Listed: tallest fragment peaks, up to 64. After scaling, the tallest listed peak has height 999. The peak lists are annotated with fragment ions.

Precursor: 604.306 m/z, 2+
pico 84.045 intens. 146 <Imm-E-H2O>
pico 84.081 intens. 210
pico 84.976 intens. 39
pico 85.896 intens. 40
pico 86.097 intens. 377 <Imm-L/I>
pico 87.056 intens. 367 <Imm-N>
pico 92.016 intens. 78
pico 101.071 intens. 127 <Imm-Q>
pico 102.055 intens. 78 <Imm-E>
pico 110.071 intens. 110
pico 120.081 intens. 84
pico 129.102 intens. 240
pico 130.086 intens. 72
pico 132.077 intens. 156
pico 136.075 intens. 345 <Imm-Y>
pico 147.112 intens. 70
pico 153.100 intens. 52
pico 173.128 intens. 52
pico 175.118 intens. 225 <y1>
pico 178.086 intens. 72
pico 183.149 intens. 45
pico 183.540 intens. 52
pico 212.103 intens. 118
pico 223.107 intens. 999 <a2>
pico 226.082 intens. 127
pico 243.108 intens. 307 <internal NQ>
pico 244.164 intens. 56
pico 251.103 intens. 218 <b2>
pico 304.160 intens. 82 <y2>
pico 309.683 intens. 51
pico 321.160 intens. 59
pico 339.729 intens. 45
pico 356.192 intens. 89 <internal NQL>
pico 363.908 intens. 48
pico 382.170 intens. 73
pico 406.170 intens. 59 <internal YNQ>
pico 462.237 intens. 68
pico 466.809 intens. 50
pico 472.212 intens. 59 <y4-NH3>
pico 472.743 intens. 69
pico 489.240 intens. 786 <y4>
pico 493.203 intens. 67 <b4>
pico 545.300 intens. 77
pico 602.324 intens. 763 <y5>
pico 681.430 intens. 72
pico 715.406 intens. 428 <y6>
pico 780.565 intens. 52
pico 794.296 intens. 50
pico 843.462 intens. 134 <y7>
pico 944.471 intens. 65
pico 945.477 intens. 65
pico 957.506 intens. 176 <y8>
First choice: SYNQLIGQER
Est. probability: 99%
Formula: C51H82N16O18 | Cleavages seen: 7 of 9 | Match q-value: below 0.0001 | Order not shown by the fragments: S1-Y2, G7-Q8

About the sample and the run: Species of origin: Diaphorina citri. Proteolysis was carried out with trypsin. Instrument | Q Exactive.